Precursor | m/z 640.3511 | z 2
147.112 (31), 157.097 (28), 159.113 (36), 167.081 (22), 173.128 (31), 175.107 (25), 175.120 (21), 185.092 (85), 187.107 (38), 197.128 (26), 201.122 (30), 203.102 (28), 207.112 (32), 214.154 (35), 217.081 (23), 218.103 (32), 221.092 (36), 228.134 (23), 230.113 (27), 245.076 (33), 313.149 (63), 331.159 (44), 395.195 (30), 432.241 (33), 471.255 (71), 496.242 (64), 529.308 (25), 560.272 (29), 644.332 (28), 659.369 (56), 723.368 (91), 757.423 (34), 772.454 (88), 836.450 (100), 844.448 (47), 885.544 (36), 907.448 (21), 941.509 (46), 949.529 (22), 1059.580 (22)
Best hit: TTQIINITM(ox)TK [confident]
Formula: C54H98N14O19S
Calculated monoisotopic mass: 1278.6853 Da
Share of listed intensity explained: 49%
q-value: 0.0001
Protein: Nuclear mitotic apparatus protein 1 (NUMA1, Q14980)
Position in protein: 1811-1821
Protein's organism: Homo sapiens
Neutral mass: 1278.688 Da
Order taken from the database: N6-I7, M9-T10
Identified fragments:
| m/z | ion |
|---|---|
| 147.112 | y1 |
| 395.195 | y3 |
| 496.242 | y4 |
| 723.368 | y6 |
| 836.450 | y7 |
| 949.529 | y8 |
| 203.102 | b2 |
| 331.159 | b3 |
| 432.241 | y4-64 |
| 659.369 | y6-64 |
| 772.454 | y7-64 |
| 1059.580 | y9-18 |
| 185.092 | b2-18 |
| 313.149 | b3-18 |
| 175.107 | a2 |

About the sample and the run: organism=Homo sapiens. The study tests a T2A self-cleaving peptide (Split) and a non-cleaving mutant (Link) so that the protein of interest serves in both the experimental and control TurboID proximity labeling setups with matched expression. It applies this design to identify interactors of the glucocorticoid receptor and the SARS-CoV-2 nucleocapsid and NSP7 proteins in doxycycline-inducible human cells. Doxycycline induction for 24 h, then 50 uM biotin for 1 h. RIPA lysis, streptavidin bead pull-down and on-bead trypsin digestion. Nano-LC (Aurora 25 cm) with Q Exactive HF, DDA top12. Sample details: material: cells; extract: streptavidin pull-down of biotinylated proteins. The protease used was trypsin. The measurements were made on Q Exactive HF. Note that fragments of known charge are reported as if singly charged.